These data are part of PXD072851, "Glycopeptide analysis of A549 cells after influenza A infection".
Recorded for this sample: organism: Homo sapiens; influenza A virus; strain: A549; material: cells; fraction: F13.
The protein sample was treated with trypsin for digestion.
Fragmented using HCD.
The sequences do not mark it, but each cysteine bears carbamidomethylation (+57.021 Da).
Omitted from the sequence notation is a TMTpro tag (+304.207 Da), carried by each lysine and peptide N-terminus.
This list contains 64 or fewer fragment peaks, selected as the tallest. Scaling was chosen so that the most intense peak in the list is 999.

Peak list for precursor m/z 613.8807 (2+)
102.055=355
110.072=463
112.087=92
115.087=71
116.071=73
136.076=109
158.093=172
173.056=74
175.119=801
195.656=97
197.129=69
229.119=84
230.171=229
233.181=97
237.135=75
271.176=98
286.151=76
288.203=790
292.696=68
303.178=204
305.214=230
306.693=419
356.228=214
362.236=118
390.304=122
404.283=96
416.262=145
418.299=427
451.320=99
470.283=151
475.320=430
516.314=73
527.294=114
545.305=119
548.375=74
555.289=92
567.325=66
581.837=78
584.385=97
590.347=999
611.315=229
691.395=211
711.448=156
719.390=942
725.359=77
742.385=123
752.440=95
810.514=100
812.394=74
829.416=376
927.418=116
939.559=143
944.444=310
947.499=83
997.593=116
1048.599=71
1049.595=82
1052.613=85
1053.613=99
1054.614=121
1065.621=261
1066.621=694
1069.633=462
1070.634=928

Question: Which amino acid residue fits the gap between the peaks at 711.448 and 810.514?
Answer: It works out to 99.066, which fits valine (V) (residue mass 99.068).

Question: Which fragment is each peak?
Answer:
175.119 → y1 +R
288.203 → y2 +I
516.314 → y4 +VE
752.440 → y6 +HV
362.236 → b1 +G
475.320 → b2 +L
711.448 → b4 +HV
356.228 → b4++
810.514 → b5 +V
939.559 → b6 +E
470.283 → b6++
158.093 → y1-NH3
271.176 → y2-NH3
584.385 → a3
102.055 → E immonium
110.072 → H immonium
112.087 → R-NH3 immonium
305.214 → cleaved tag

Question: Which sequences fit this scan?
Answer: GLHVVEIR
Estimated probability: 0.99

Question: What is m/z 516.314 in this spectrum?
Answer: m/z 516.314: y4, the last 4 residues (VEIR), charge 1+.

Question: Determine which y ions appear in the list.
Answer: y1, y2, y4 and y6.

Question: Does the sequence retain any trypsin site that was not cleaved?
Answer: None.